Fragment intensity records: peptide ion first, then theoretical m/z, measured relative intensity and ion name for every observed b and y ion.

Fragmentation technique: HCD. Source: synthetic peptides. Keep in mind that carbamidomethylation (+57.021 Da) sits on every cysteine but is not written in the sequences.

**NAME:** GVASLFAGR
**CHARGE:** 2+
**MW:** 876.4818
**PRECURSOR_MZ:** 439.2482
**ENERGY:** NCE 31
mass/charge,Rel. Int.,annotation
157.097,45,b2
175.119,7,y1
228.134,11,b3
232.140,6,y2
282.169,2,y5²⁺
303.178,19,y3
315.166,3,b4
450.246,68,y4
563.330,34,y5
650.362,61,y6
721.399,100,y7
//

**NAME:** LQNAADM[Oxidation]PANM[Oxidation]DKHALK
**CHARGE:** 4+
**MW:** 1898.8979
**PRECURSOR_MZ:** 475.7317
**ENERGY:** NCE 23
mass/charge,Rel. Int.,annotation
147.113,2,y1
242.150,9,b2
356.193,2,b3
380.866,11,y10³⁺
427.230,7,b4
429.878,4,y11³⁺
468.220,3,y12³⁺
468.293,1,y4
486.750,5,y8²⁺
498.267,4,b5
522.269,5,y9²⁺
553.592,2,y15³⁺
570.795,100,y10²⁺
596.279,3,y16³⁺
613.294,24,b6
644.313,5,y11²⁺
701.826,6,y12²⁺
737.345,4,y13²⁺
760.329,2,b7
//

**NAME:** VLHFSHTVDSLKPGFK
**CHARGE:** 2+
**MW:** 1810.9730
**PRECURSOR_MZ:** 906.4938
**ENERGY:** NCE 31
mass/charge,Rel. Int.,annotation
147.113,3,y1
294.181,7,y2
350.219,47,b3
448.255,100,y4
497.287,9,b4
576.350,11,y5
584.319,10,b5
721.378,8,b6
731.888,4,y13²⁺
776.466,11,y7
800.418,24,y14²⁺
822.426,4,b7
856.960,3,y15²⁺
891.493,5,y8
921.494,4,b8
990.562,5,y9
1036.521,13,b9
1091.609,11,y10
1123.553,5,b10
1228.668,11,y11
1236.637,6,b11
1315.700,23,y12
1364.732,16,b12
1462.769,16,y13
1599.828,3,y14
//

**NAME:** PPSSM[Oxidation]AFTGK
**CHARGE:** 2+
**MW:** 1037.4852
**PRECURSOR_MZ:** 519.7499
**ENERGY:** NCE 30
mass/charge,Rel. Int.,annotation
147.113,14,y1
195.113,4,b2
204.134,23,y2
282.145,4,b3
305.182,16,y3
369.177,2,b4
452.250,5,y4
471.223,100,y9²⁺
516.212,1,b5
523.287,4,y5
587.249,8,b6
670.323,5,y6
734.318,9,b7
757.355,10,y7
835.365,7,b8
844.387,22,y8
892.387,4,b9
941.440,49,y9
//

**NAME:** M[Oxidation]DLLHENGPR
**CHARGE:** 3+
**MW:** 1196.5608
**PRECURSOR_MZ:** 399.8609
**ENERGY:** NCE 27
mass/charge,Rel. Int.,annotation
165.100,3,y3²⁺
175.119,16,y1
263.070,9,b2
272.172,17,y2
286.643,2,y5²⁺
313.652,3,b5²⁺
329.193,32,y3
355.172,100,y6²⁺
376.154,9,b3
411.714,91,y7²⁺
443.236,56,y4
468.257,27,y8²⁺
489.238,5,b4
525.770,41,y9²⁺
572.279,77,y5
709.338,28,y6
822.422,4,y7
//

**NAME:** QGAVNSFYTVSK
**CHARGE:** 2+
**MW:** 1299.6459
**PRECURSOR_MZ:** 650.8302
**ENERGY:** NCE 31
mass/charge,Rel. Int.,annotation
147.113,19,y1
186.087,32,b2
234.145,73,y2
257.124,52,b3
333.213,25,y3
356.193,7,b4
434.261,43,y4
597.324,43,y5
744.393,33,y6
831.425,62,y7
945.468,100,y8
1044.536,28,y9
1115.573,15,y10
1154.548,3,b11
1172.595,17,y11
//

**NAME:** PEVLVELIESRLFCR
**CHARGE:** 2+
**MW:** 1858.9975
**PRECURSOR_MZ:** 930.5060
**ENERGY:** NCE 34
mass/charge,Rel. Int.,annotation
175.119,66,y1
227.103,81,b2
326.171,100,b3
335.150,6,y2
439.255,81,b4
482.218,14,y3
538.324,26,b5
595.302,20,y4
597.327,61,y9²⁺
661.848,11,y10²⁺
667.366,46,b6
711.382,14,y11²⁺
751.403,4,y5
767.924,16,y12²⁺
780.450,32,b7
817.458,85,y13²⁺
838.435,46,y6
881.980,11,y14²⁺
893.534,12,b8
967.478,6,y7
1022.577,4,b9
1080.562,12,y8
1193.646,17,y9
1265.710,16,b11
1322.688,16,y10
1378.794,4,b12
1421.757,11,y11
1525.862,5,b13
1685.893,7,b14
//

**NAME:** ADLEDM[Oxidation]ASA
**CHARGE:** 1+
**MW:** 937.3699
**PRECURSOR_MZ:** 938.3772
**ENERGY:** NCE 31
mass/charge,Rel. Int.,annotation
300.155,66,b3
395.159,53,y4
429.198,37,b4
510.186,27,y5
544.225,99,b5
691.260,100,b6
762.297,35,b7
//

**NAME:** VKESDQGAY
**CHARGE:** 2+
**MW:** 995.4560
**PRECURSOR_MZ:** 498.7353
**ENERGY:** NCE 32
mass/charge,Rel. Int.,annotation
182.081,100,y1
228.171,8,b2
253.118,11,y2
310.140,2,y3
344.169,4,b6²⁺
357.213,4,b3
372.680,3,b7²⁺
408.198,2,b8²⁺
438.198,2,y4
444.245,3,b4
559.272,7,b5
687.331,6,b6
744.352,24,b7
815.389,20,b8
897.395,8,y8
//

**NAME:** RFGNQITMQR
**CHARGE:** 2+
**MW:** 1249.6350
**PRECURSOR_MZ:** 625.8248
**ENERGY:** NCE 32
mass/charge,Rel. Int.,annotation
175.119,100,y1
302.154,4,b5²⁺
303.178,12,y2
358.696,4,b6²⁺
361.198,8,b3
409.219,19,b7²⁺
434.218,4,y3
475.241,8,b4
535.266,12,y4
603.300,31,b5
648.350,12,y5
716.384,27,b6
776.408,8,y6
817.432,35,b7
890.451,8,y7
947.473,23,y8
948.472,35,b8
1076.531,38,b9
1094.541,58,y9
//

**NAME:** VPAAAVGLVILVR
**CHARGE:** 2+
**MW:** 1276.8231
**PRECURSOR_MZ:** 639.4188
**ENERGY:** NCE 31
mass/charge,Rel. Int.,annotation
175.119,17,y1
197.128,26,b2
268.166,16,b3
339.203,23,b4
387.271,6,y3
410.240,55,b5
500.355,11,y4
509.308,13,b6
566.330,4,b7
589.885,79,y12²⁺
599.424,17,y5
679.414,8,b8
712.508,13,y6
769.529,100,y7
868.598,51,y8
939.635,46,y9
1010.672,37,y10
1081.709,42,y11
1178.762,6,y12
//

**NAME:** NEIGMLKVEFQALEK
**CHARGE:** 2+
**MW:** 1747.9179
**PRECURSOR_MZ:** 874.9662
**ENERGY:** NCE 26
mass/charge,Rel. Int.,annotation
147.113,17,y1
244.093,63,b2
276.155,30,y2
357.177,28,b3
389.239,20,y3
414.198,22,b4
460.277,17,y4
545.239,27,b5
588.335,7,y5
645.332,13,b11²⁺
658.323,23,b6
668.371,6,y11²⁺
680.850,26,b12²⁺
696.881,41,y12²⁺
735.404,21,y6
737.392,4,b13²⁺
753.423,100,y13²⁺
786.418,15,b7
801.913,4,b14²⁺
817.945,6,y14²⁺
864.446,38,y7
885.486,23,b8
963.515,62,y8
1014.529,16,b9
1091.609,59,y9
1161.597,6,b10
1204.694,34,y10
1289.656,5,b11
1335.734,11,y11
1360.693,15,b12
1392.755,49,y12
1473.777,12,b13
1505.840,5,y13
1602.820,7,b14
//

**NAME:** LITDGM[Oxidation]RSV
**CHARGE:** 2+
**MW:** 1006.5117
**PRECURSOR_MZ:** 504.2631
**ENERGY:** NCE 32
mass/charge,Rel. Int.,annotation
227.175,22,b2
328.223,2,b3
361.219,2,y3
391.179,3,y7²⁺
508.255,1,y4
565.276,29,y5
680.303,18,y6
781.351,100,y7
894.435,8,y8
//

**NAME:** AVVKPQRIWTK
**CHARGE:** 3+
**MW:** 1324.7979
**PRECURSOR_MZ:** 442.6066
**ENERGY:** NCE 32
mass/charge,Rel. Int.,annotation
147.113,11,y1
171.113,29,b2
248.160,8,y2
270.181,2,b3
390.248,2,b7²⁺
416.245,1,y6²⁺
434.240,4,y3
464.772,100,y7²⁺
528.819,49,y8²⁺
547.324,1,y4
578.353,32,y9²⁺
590.353,2,b10²⁺
627.888,5,y10²⁺
703.425,2,y5
831.484,5,y6
928.536,74,y7
1056.631,2,y8
//